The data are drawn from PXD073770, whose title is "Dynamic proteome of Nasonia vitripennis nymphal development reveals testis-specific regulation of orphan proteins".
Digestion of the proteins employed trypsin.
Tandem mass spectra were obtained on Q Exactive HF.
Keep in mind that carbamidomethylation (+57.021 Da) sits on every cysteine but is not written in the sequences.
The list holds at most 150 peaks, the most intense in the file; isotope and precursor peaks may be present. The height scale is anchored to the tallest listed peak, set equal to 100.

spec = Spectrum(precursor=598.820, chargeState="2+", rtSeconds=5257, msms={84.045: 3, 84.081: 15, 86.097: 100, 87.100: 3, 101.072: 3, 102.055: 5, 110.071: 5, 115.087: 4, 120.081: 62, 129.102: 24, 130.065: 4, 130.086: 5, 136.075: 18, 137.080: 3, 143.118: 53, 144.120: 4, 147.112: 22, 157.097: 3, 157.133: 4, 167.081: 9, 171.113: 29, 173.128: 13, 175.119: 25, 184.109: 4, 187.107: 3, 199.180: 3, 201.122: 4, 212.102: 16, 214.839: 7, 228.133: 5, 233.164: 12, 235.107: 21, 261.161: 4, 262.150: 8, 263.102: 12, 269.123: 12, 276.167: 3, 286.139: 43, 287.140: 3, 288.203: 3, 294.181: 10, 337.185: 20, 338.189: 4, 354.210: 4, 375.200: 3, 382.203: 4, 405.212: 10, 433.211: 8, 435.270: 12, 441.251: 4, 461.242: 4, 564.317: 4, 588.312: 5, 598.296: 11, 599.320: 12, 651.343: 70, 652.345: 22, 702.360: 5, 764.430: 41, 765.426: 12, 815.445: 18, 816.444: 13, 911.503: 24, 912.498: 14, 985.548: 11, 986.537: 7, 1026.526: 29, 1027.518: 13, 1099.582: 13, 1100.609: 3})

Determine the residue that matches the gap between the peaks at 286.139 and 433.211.
The residue matching the gap of 147.072 is phenylalanine (F), residue mass 147.068.

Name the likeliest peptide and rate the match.
GLDFISEFLR
Posterior probability: 99%

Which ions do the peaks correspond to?
mz,ion
84.045,imm E-H2O
86.097,imm L/I
87.100,imm L/I 13C
102.055,imm E
120.081,imm F
143.118,a2
144.120,a2 13C
171.113,b2
173.128,internal IS-CO
175.119,y1
201.122,internal IS
233.164,internal FI-CO
235.107,internal DF-CO
261.161,internal FI
263.102,internal DF
286.139,b3
287.140,b3 13C
288.203,y2
405.212,a4
433.211,b4
435.270,y3
564.317,y4
651.343,y5
652.345,y5 13C
764.430,y6
911.503,y7
1026.526,y8